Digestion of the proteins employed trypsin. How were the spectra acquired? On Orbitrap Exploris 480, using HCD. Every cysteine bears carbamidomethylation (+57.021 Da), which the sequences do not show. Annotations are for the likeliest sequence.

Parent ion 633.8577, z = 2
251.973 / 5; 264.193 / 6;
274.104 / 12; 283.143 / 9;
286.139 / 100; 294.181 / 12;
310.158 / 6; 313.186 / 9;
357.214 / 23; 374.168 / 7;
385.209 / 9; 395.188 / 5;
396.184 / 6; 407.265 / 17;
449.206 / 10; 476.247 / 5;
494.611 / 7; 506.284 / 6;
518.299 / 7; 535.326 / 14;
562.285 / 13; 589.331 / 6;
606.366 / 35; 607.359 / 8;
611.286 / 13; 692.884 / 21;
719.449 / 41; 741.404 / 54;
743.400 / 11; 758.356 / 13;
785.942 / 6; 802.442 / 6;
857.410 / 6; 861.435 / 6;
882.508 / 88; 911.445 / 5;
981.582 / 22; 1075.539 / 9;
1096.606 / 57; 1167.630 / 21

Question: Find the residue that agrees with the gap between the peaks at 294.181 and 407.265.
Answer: The spacing of 113.084 matches leucine or isoleucine (L/I), whose residue mass is 113.084.

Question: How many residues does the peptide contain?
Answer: Length: 11 residues.

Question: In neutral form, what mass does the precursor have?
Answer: 1265.701 Da, from (m/z − 1.00728) × 2.

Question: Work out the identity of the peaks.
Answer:
294.181  y2 +FK
407.265  y3 +L
535.326  y4 +Q
606.366  y5 +A
719.449  y6 +L
882.508  y7 +Y
981.582  y8 +V
1096.606  y9 +D
1167.630  y10 +A
286.139  b3 +VAD
385.209  b4 +V
518.299  y4-NH3
589.331  y5-NH3
357.214  a4
313.186  internal LAQ
449.206  internal ADVY

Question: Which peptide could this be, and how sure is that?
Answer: VADVYLAQLFK
Confidence: 0.99

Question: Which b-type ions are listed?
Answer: b3 and b4.

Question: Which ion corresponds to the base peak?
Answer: The peak at m/z 286.139 belongs to b3, i.e. the first 3 residues (VAD), charge 1+.